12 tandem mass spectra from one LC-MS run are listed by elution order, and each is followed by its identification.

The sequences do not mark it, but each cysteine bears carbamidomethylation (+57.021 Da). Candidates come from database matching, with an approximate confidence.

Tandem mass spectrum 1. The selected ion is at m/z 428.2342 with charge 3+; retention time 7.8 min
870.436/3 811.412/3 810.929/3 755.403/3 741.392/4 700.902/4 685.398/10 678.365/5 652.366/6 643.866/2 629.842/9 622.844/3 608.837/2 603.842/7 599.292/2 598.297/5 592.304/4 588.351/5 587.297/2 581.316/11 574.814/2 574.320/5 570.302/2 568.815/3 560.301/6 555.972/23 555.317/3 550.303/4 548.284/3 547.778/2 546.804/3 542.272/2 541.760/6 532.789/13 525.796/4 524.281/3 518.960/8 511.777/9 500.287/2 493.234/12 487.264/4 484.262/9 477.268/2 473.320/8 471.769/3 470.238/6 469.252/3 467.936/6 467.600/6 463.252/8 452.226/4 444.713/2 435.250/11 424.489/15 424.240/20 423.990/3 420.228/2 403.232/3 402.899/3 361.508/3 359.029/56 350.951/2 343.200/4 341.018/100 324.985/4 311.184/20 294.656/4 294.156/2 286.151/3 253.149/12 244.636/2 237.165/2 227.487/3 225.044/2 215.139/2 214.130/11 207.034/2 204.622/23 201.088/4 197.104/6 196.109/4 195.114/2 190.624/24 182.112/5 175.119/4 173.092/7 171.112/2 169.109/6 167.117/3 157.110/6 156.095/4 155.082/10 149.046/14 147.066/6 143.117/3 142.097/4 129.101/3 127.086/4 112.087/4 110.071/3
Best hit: ERPSQPDGLRK (0.90)
Formula: C53H91N19O18
Calculated mass: 1281.6789 Da
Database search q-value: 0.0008
Assignments:
  473.320 y4
  237.165 y4++
  588.351 y5
  685.398 y6
  343.200 y6++
  286.151 b2
  470.238 b4
  598.297 b5
  129.101 y1-H2O
  568.815 y10-NH3++
  452.226 b4-H2O
  570.302 a5
  112.087 immonium R-NH3

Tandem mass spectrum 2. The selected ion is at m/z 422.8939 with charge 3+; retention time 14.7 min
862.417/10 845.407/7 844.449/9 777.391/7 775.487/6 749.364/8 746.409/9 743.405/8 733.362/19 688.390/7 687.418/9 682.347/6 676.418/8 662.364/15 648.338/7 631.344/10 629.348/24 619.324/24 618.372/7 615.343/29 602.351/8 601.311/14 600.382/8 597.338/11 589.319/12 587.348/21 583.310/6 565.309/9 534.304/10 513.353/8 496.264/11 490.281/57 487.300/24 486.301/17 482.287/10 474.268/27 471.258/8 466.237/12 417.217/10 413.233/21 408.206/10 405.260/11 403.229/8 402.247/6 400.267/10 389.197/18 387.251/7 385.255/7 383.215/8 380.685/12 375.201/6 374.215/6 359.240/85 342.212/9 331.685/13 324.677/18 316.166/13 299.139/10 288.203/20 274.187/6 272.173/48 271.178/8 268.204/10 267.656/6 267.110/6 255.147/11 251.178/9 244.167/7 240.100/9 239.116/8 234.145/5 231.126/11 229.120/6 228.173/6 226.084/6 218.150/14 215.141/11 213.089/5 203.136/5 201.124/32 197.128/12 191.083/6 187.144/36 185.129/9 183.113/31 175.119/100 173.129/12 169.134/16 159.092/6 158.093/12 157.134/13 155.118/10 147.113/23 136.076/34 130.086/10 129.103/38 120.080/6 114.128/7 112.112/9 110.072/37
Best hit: LKYENEMALR (0.90)
Formula: C55H91N15O17S
Calculated mass: 1265.6438 Da
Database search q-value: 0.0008
Assignments:
  175.119 y1
  288.203 y2
  359.240 y3
  490.281 y4
  619.324 y5
  733.362 y6
  862.417 y7
  648.338 b5
  389.197 b6++
  158.093 y1-NH3
  271.178 y2-NH3
  342.212 y3-NH3
  601.311 y5-H2O
  380.685 b6-NH3++
  417.217 p-NH3+++
  136.076 immonium Y

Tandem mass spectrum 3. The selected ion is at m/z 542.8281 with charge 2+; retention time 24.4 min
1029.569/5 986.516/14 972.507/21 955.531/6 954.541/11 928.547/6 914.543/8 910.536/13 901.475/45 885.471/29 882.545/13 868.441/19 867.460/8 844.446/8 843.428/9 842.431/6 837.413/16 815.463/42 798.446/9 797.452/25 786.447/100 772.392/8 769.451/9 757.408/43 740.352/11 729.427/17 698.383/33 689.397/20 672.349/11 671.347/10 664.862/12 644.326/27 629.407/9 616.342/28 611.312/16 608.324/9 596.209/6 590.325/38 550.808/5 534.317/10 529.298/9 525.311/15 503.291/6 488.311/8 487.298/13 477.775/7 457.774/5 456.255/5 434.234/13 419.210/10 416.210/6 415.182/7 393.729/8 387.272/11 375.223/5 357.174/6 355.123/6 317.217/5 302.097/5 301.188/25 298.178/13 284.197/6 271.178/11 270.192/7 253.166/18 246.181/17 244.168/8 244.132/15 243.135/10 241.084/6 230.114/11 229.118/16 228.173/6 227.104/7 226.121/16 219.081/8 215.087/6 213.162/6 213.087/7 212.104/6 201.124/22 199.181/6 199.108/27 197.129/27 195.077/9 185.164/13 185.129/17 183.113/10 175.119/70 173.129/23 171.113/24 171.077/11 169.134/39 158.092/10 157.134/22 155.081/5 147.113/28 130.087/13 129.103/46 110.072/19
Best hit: LRGELEVLR (0.99)
Formula: C47H85N15O14
Calculated mass: 1083.6400 Da
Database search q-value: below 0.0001
Assignments:
  175.119 y1
  387.272 y3
  815.463 y7
  270.192 b2
  456.255 b4
  698.383 b6
  797.452 b7
  910.536 b8
  158.092 y1-NH3
  271.178 y2-NH3
  954.541 y8-NH3
  477.775 y8-NH3++
  253.166 b2-NH3
  882.545 a8
  534.317 p-NH3++

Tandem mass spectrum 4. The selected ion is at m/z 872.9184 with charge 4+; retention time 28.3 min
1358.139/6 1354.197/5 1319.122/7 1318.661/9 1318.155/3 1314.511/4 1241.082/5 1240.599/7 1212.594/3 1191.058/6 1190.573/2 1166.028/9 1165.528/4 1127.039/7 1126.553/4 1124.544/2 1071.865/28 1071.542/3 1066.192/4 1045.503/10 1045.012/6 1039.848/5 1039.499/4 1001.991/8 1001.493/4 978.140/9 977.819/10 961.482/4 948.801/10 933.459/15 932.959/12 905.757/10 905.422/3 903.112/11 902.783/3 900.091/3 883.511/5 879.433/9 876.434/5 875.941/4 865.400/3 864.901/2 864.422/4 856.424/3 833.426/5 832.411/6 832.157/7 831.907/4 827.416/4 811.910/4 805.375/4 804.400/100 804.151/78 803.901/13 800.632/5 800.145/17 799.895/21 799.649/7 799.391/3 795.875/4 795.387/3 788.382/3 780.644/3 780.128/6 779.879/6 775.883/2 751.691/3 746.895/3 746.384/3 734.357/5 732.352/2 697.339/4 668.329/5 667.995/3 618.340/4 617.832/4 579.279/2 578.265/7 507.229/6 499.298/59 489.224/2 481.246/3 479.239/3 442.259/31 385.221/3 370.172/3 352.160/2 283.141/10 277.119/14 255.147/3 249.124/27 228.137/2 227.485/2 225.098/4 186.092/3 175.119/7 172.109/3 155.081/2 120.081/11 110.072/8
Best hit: FEPGQSHAGVVQYSHNQMQEHVDLRDPNIR (0.99)
Formula: C149H226N48O48S
Calculated mass: 3487.6440 Da
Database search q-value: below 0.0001
Assignments:
  175.119 y1
  499.298 y4
  883.511 y7
  442.259 y7++
  617.832 y10++
  746.384 y12++
  811.910 y13++
  875.941 y14++
  932.959 y15++
  1001.493 y16++
  667.995 y16+++
  1045.012 y17++
  1126.553 y18++
  1190.573 y19++
  1318.155 y22++
  902.783 y23+++
  277.119 b2
  385.221 y3-NH3
  249.124 a2
  228.137 internal AGV
  283.141 internal PGQ
  352.160 internal HVD
  370.172 internal PGQS
  507.229 internal PGQSH
  578.265 internal PGQSHA
  110.072 immonium H
  120.081 immonium F
  668.329 y16+++ isotope
  933.459 y15++ isotope
  1001.991 y16++ isotope

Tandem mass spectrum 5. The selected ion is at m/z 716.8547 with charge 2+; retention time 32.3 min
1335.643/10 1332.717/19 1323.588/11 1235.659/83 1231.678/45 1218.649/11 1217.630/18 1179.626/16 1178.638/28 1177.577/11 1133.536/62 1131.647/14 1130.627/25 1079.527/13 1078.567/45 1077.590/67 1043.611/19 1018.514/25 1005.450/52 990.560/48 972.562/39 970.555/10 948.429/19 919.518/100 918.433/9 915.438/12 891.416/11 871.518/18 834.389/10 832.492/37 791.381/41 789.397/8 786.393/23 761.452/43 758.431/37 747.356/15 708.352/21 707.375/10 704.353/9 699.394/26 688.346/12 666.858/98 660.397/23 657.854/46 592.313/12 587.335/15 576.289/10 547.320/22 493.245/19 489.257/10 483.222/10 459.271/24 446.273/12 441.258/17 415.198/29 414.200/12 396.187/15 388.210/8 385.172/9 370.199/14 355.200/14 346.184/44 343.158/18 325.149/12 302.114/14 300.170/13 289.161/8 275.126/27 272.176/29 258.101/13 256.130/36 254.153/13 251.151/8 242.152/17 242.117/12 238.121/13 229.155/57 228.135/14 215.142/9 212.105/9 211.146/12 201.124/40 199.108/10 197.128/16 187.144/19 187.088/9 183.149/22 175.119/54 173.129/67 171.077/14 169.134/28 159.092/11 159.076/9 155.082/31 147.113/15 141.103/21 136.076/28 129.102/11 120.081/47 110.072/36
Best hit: LWDVQSQQCLR (0.90)
Formula: C61H97N19O19S
Calculated mass: 1431.6929 Da
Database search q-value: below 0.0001
Assignments:
  175.119 y1
  576.289 y4
  704.353 y5
  791.381 y6
  1018.514 y8
  1133.536 y9
  300.170 b2
  415.198 b3
  272.176 a2
  159.092 immonium W
Another precursor seems to contribute: LQSSSASYGGGFGGGSCQLGGGR/3 at m/z 716.32, with b2 242.152, y3 289.161, y4 346.184, y5 459.271, y7 747.356, y8 834.389, y9 891.416, y10 948.429, y11 1005.450, y15 1323.588

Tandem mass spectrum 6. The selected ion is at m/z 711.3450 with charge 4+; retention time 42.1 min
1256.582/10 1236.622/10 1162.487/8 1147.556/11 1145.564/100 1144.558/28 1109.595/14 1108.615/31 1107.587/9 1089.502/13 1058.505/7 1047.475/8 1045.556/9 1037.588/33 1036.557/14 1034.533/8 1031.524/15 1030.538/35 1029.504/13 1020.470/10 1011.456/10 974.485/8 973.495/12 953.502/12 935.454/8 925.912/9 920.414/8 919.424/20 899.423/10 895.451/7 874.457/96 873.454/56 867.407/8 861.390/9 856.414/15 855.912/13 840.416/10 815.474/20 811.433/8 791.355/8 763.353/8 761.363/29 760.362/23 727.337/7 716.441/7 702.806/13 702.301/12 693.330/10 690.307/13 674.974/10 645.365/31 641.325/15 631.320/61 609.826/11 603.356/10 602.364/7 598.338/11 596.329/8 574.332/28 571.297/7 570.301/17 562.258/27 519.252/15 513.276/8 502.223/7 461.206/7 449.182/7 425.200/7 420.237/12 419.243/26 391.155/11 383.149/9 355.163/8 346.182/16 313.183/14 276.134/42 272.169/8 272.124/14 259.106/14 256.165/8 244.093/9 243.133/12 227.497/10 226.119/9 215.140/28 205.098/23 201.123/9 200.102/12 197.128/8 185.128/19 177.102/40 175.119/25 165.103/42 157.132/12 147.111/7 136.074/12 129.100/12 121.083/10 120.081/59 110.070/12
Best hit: ELEALGHELPGHLFHDDELQTDGNR (0.90)
Formula: C122H184N36O43
Calculated mass: 2841.3318 Da
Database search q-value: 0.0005
Assignments:
  175.119 y1
  346.182 y3
  461.206 y4
  562.258 y5
  690.307 y6
  1047.475 y9
  1162.487 y10
  925.912 y16++
  867.407 y23+++
  243.133 b2
  1020.470 b18++
  425.200 b4-H2O
  974.485 b9-H2O
  1011.456 b18-H2O++
  215.140 a2
  110.070 immonium H
  120.081 immonium F
  121.083 immonium F isotope

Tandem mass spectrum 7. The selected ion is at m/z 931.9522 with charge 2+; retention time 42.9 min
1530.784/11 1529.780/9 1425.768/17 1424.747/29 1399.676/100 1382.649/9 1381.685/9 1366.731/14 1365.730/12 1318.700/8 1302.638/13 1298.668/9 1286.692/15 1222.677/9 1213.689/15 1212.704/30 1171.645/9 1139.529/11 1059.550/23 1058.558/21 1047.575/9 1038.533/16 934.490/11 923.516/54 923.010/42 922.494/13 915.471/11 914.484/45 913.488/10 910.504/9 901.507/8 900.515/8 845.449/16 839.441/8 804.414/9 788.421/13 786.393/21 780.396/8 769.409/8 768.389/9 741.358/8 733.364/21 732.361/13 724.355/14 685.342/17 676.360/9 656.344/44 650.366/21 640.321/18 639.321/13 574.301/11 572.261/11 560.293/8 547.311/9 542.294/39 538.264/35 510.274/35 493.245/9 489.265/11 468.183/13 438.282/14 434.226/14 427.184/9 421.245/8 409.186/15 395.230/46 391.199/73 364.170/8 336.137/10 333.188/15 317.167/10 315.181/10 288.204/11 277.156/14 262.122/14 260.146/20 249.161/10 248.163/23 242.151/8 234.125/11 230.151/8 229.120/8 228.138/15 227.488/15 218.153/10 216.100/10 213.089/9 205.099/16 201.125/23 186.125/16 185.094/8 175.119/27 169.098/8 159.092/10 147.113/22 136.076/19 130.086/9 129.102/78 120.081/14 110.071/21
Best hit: FGMKPYTSFQELTGEK (0.99)
Formula: C85H127N19O26S
Calculated mass: 1861.8920 Da
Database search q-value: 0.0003
Assignments:
  147.113 y1
  434.226 y4
  547.311 y5
  676.360 y6
  804.414 y7
  1302.638 y11
  1399.676 y12
  205.099 b2
  336.137 b3
  724.355 b6
  129.102 y1-H2O
  130.086 y1-NH3
  786.393 y7-H2O
  1381.685 y12-H2O
  1382.649 y12-NH3
  120.081 immonium F
  136.076 immonium Y

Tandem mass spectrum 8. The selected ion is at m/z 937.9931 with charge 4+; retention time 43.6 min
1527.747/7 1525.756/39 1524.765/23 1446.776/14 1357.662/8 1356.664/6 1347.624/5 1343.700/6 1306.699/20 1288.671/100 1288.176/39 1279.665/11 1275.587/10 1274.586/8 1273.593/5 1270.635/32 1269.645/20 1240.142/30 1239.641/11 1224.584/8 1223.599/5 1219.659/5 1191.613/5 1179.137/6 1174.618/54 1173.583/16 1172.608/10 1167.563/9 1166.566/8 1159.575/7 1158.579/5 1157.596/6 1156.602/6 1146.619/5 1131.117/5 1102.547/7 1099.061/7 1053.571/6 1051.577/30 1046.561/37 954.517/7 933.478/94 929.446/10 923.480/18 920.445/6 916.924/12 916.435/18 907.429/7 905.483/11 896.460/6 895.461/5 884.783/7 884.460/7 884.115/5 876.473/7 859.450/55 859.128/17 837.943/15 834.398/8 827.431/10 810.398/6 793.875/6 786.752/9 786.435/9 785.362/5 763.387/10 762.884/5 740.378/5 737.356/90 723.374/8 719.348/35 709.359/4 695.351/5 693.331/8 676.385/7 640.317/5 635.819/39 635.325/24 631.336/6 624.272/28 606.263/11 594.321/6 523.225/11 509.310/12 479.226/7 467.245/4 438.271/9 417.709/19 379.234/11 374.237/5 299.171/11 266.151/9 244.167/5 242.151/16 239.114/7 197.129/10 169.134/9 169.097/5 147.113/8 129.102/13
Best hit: [Acetyl]-SQQHTLPVIQPPALSQESLKPASPPTNTQQEQVK (0.99)
Formula: C163H266N46O55
Calculated mass: 3747.9432 Da
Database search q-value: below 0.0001
Assignments:
  147.113 y1
  374.237 y3
  631.336 y5
  1172.608 y10
  1269.645 y11
  635.325 y11++
  1356.664 y12
  1524.765 y14
  762.884 y14++
  1099.061 y20++
  1239.641 y23++
  1288.176 y24++
  859.128 y24+++
  523.225 b4
  624.272 b5
  737.356 b6
  834.398 b7
  417.709 b7++
  933.478 b8
  467.245 b8++
  1046.561 b9
  1174.618 b10
  884.460 b16++
  827.431 b23+++
  129.102 y1-H2O
  1279.665 y24-NH3++
  1343.700 y25-NH3++
  606.263 b5-H2O
  719.348 b6-H2O
  916.435 b8-NH3
  1156.602 b10-H2O
  1157.596 b10-NH3
  709.359 a6
  905.483 a8
  1146.619 a10
  169.097 internal PA
  169.134 internal PV-CO
  197.129 internal PV
  239.114 internal HT
  242.151 internal IQ
  266.151 internal PPA
  379.234 internal PPAL
  438.271 internal PVIQ
  594.321 internal PPALSQ
  1240.142 y23++ isotope
  1288.671 y24++ isotope
  1357.662 y12 isotope
  1525.756 y14 isotope

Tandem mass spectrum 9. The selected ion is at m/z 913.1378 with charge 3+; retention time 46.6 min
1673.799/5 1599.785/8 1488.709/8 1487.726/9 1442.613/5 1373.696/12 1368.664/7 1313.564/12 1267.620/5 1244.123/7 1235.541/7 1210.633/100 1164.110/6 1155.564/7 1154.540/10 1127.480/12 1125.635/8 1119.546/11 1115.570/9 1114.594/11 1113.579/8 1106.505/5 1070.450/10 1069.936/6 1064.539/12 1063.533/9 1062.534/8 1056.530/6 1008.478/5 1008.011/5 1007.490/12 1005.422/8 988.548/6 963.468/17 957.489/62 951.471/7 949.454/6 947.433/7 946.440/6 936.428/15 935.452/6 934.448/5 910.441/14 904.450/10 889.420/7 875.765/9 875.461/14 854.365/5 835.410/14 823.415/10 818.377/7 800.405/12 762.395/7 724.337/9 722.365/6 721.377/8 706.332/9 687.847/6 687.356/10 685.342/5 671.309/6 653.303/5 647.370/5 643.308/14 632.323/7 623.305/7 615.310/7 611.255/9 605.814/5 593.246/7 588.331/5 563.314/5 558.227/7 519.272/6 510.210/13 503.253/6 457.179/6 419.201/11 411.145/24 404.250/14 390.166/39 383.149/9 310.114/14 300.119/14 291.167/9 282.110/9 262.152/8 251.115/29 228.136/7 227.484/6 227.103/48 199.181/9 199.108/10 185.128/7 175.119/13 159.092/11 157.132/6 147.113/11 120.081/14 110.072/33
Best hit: [Acetyl]-AHCVTLVQLSVSCDHLIDKDIGSK (0.90)
Formula: C116H193N33O39S2
Calculated mass: 2736.3575 Da
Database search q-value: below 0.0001
Assignments:
  147.113 y1
  291.167 y3
  404.250 y4
  519.272 y5
  647.370 y6
  762.395 y7
  988.548 y9
  1125.635 y10
  563.314 y10++
  1487.726 y13
  1673.799 y15
  1114.594 y20++
  1164.110 y21++
  1244.123 y22++
  251.115 b2
  411.145 b3
  510.210 b4
  611.255 b5
  724.337 b6
  823.415 b7
  951.471 b8
  1064.539 b9
  949.454 y17-NH3++
  593.246 b5-H2O
  706.332 b6-H2O
  934.448 b8-NH3
  383.149 a3
  110.072 immonium H
  935.452 b8-NH3 isotope
Another precursor seems to contribute: LLPEYPGVPLDVQEEK/2 at m/z 913.49, with y5 632.323, y8 957.489, y10 1113.579, y11 1210.633, y12 1373.696, y14 1599.785

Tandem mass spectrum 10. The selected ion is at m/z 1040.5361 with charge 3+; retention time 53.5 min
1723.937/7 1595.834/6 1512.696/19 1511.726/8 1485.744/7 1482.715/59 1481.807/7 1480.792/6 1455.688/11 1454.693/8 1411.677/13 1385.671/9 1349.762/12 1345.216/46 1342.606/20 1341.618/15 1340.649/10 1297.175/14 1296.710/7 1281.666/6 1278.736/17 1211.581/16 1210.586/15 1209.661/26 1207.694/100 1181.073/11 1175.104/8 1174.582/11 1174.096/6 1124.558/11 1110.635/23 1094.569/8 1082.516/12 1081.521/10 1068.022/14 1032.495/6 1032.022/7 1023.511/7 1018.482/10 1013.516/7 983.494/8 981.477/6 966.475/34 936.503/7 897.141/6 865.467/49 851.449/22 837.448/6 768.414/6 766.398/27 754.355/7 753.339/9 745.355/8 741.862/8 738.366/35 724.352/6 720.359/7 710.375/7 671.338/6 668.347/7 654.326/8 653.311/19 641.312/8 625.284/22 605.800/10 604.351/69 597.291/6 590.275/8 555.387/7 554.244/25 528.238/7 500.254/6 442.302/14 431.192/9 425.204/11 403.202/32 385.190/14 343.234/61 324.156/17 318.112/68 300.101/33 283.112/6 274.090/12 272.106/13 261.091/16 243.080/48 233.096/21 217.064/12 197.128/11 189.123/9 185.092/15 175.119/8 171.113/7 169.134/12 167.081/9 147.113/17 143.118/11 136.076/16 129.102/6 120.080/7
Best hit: EMGLPPETEAILDKDMAAPPETEVIVPVK (0.99)
Formula: C138H227N31O46S2
Calculated mass: 3118.5818 Da
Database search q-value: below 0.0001
Assignments:
  147.113 y1
  343.234 y3
  442.302 y4
  555.387 y5
  1110.635 y10
  1207.694 y11
  604.351 y11++
  1278.736 y12
  1349.762 y13
  1480.792 y14
  1595.834 y15
  1723.937 y16
  1345.216 y25++
  261.091 b2
  318.112 b3
  431.192 b4
  754.355 b7
  129.102 y1-H2O
  1175.104 y22-NH3++
  243.080 b2-H2O
  300.101 b3-H2O
  233.096 a2
  403.202 a4
  324.156 internal PPE
  425.204 internal PPET
  554.244 internal PPETE
  625.284 internal PPETEA
  641.312 internal PETEAI
  653.311 internal PPETEV
  1481.807 y14 isotope

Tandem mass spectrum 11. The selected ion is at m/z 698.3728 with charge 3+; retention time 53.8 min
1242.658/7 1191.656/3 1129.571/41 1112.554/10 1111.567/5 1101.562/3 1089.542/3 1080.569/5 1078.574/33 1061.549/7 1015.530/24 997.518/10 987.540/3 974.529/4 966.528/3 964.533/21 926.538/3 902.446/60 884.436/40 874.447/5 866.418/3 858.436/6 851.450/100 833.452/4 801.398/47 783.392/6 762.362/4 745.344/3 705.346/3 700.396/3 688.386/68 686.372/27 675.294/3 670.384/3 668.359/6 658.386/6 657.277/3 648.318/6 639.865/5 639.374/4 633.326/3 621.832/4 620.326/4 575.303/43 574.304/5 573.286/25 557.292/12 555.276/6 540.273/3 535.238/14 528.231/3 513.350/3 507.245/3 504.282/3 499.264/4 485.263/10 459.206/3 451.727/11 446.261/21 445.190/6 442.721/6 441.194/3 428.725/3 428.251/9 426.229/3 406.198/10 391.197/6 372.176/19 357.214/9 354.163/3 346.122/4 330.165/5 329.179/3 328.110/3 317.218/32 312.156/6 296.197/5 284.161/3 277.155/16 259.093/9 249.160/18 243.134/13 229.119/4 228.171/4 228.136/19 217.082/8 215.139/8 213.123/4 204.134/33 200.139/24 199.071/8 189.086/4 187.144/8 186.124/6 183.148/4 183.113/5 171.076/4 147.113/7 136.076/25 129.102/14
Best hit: KVESEIDTLNIYLEELGK (0.99)
Formula: C93H153N21O33
Calculated mass: 2092.0940 Da
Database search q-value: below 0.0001
Assignments:
  147.113 y1
  204.134 y2
  317.218 y3
  446.261 y4
  575.303 y5
  688.386 y6
  851.450 y7
  426.229 y7++
  964.533 y8
  1078.574 y9
  1191.656 y10
  228.171 b2
  357.214 b3
  573.286 b5
  686.372 b6
  801.398 b7
  902.446 b8
  451.727 b8++
  1015.530 b9
  1129.571 b10
  1242.658 b11
  621.832 b11++
  129.102 y1-H2O
  186.124 y2-H2O
  428.251 y4-H2O
  557.292 y5-H2O
  1061.549 y9-NH3
  555.276 b5-H2O
  668.359 b6-H2O
  783.392 b7-H2O
  884.436 b8-H2O
  442.721 b8-H2O++
  997.518 b9-H2O
  499.264 b9-H2O++
  1111.567 b10-H2O
  1112.554 b10-NH3
  874.447 a8
  987.540 a9
  187.144 internal TL-CO
  189.086 internal ES-CO
  199.071 internal ES-H2O
  200.139 internal LN-CO
  215.139 internal TL
  217.082 internal ES
  228.136 internal LN
  229.119 internal VE
  243.134 internal EI
  249.160 internal IY-CO
  259.093 internal EE
  277.155 internal IY
  312.156 internal SEI-H2O
  329.179 internal TLN
  330.165 internal SEI
  346.122 internal ESE
  354.163 internal LEE-H2O
  372.176 internal LEE
  391.197 internal NIY
  406.198 internal YLE
  445.190 internal VESE
  459.206 internal ESEI
  485.263 internal LEEL
  504.282 internal LNIY
  535.238 internal YLEE
  136.076 immonium Y

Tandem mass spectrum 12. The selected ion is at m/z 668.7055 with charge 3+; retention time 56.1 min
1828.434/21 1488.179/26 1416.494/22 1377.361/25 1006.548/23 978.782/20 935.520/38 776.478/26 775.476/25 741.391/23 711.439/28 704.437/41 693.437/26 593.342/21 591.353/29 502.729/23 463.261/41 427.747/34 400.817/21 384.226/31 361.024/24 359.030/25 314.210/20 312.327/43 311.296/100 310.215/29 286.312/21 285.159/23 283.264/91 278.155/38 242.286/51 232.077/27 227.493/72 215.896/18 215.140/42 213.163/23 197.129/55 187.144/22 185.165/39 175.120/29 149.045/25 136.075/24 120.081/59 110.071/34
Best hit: ITIVGVGAVGMACAISILMK (0.90)
Formula: C88H158N22O24S3
Calculated mass: 2003.0981 Da
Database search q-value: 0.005
Assignments:
  278.155 y2
  591.353 y5
  704.437 y6
  775.476 y7
  935.520 y8
  1006.548 y9
  215.140 b2
  711.439 b8
  197.129 b2-H2O
  310.215 b3-H2O
  693.437 b8-H2O
  187.144 a2
  285.159 internal GVGA
  314.210 internal TIV

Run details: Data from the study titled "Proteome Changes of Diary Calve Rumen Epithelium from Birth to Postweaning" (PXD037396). Sample organism: Bos taurus. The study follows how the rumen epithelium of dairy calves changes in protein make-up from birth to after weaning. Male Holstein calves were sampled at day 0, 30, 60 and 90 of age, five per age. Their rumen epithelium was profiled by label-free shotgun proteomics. The sample: strain: Holstein; material: rumen epithelium. Proteolysis was carried out with trypsin. Instrument: Q Exactive HF, HCD.